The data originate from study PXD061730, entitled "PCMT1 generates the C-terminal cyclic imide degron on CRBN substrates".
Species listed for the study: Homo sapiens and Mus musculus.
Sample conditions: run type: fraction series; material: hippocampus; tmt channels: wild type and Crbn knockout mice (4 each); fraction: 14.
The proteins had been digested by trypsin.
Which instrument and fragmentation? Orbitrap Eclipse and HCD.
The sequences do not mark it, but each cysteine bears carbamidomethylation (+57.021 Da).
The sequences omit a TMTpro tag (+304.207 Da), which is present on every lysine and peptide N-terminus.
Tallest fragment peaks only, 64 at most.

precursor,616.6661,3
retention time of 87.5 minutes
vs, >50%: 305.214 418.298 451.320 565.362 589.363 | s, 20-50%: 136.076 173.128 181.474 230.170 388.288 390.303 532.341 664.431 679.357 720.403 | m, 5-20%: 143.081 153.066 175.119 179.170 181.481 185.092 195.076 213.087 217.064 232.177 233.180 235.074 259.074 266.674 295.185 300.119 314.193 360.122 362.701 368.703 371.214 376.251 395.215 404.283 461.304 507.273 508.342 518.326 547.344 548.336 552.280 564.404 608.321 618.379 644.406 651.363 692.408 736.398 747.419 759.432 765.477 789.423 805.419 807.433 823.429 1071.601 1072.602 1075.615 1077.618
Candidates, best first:
1. INGMSM[+15.9949]ETVNK (low)
2. INGM[+15.9949]SMETVNK (low)
The fragments leave the site open.
Interpreted peaks for the leading candidate:
- internal-SM[+15.9949]-H2O, 217.064
- internal-SM[+15.9949], 235.074
- tag ion, 305.214
- a_1, 390.303
- b_1, 418.298
- y_1, 451.320
- b_2, 532.341
- y_2-NH3, 548.336
- y_2, 565.362
- b_3, 589.363
- y_3, 664.431
- a_4, 692.408
- b_4, 720.403
- y_4, 765.477
- b_5-H2O, 789.423
- b_5, 807.433